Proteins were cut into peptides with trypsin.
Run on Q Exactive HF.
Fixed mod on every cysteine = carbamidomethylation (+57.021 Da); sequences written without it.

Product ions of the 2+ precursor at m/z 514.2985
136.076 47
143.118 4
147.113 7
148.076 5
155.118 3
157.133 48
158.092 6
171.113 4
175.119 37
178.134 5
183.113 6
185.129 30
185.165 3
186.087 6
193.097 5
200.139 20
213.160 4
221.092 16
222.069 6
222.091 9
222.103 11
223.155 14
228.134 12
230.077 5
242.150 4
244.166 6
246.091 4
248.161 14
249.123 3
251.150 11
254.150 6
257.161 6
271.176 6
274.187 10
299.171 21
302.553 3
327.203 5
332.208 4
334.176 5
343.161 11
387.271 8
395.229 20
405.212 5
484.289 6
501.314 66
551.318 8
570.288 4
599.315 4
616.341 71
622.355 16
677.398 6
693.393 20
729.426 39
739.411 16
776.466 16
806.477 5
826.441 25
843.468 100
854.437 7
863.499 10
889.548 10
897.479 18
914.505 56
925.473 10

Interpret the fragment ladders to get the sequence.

Taking the precursor at m/z 514.2985 with its charge of 2+, we get a neutral mass of 1026.582 Da.

y ions read from the C-terminal end; the starting point is water plus a proton (19.018):
y1 175.119: +156.101 = R
y2 274.187: +99.068 = V
y3 387.271: +113.084 = L/I
y4 501.314: +114.043 = N
y5 616.341: +115.027 = D
y6 729.426: +113.085 = L/I
y7 843.468: +114.042 = N
y8 914.505: +71.037 = A
MH+ - last y ion: 113.08 = L/I

Take a proton (1.007) as the start and read the b series from the N-terminus:
b2 185.129: +184.122 = a gap, perhaps A + L/I
b3 299.171: +114.042 = N

The match is the peptide LANLDNLVR. Its calculated mass is 1026.582 Da. The masses do not tell L from I, so that choice is not read from the ladders.

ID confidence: secure
Ion assignments:
  843.468 y7
  616.341 y5
  501.314 y4
  914.505 y8
  157.133 a2
  729.426 y6
  175.119 y1
  185.129 b2
  826.441 y7-NH3
  299.171 b3
  200.139 NL-CO internal
  395.229 b4-NH3
  897.479 y8-NH3
  228.134 NL internal
  343.161 NLD internal
  274.187 y2
  387.271 y3
  186.087 AN internal
  271.176 a3
  257.161 y2-NH3
  158.092 y1-NH3
  484.289 y4-NH3
  230.077 DN internal
  327.203 NLV internal
  599.315 y5-NH3
  213.160 LV internal
  185.165 LV-CO internal
Likely interfering peptide: YGLAAGVFTK (2+), giving y1 147.113, b2 221.092, y2 248.161, b3 334.176, b4 405.212, y5 551.318, y6 622.355, y7 693.393, y8 806.477, y9 863.499